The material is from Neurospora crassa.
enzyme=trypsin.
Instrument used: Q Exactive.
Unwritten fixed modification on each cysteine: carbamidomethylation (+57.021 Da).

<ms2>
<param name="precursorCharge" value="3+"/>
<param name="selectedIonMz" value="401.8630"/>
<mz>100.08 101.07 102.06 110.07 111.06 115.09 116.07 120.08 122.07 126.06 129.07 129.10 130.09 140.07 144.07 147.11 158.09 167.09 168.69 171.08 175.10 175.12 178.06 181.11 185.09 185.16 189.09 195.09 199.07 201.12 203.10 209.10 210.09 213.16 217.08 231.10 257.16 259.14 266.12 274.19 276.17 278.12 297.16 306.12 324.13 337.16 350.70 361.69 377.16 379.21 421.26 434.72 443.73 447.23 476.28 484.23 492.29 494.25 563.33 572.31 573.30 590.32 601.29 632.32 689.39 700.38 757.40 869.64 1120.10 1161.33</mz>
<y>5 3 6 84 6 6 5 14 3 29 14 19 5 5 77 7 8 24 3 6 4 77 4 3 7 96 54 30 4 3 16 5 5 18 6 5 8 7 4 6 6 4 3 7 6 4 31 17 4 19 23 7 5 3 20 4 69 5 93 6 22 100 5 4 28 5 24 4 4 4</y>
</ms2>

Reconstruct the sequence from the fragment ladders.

A precursor at m/z 401.8630 with charge 3+ means a neutral mass of 1202.567 Da.

y ladder, read from the C-terminal end, beginning with water plus a proton (19.018):
y1 175.12: +156.10 = R
y2 274.19: +99.07 = V
y3 421.26: +147.07 = F
y4 492.29: +71.03 = A
y5 563.33: +71.04 = A
y6 700.38: +137.05 = H
y7 757.40: +57.02 = G
What remains between the final y ion and the whole peptide (MH+)? 446.17 = a gap, not read here

Combined: [446.17 Da]GHAAFVR. These steps give only the mass of each gap.

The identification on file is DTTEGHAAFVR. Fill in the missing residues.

The gap of 446.17 is DTTE, calculated 446.165.
Whole peptide: calculated 1202.568 Da, measured 1202.567.

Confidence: 0.99
Fragment matches: 563.33 [y5], 110.07 [immonium H], 175.12 [y1], 492.29 [y4], 189.09 [a2], 350.70 [y6^2+], 195.09 [int. GH], 757.40 [y7], 167.09 [int. GH-CO], 421.26 [y3], 379.21 [y7^2+], 203.10 [int. TT], 120.08 [immonium F], 257.16 [y2-NH3], 158.09 [y1-NH3], 306.12 [int. EGH-H2O], 434.72 [y8-H2O^2+], 185.09 [int. TT-H2O], 324.13 [int. EGH], 217.08 [b2], 274.19 [y2], 102.06 [immonium E], 494.25 [y9^2+], 443.73 [y8^2+], 209.10 [int. HA], 231.10 [int. TE], 700.38 [y6], 266.12 [int. GHA], 199.07 [b2-H2O], 337.16 [int. GHAA], 181.11 [int. HA-CO]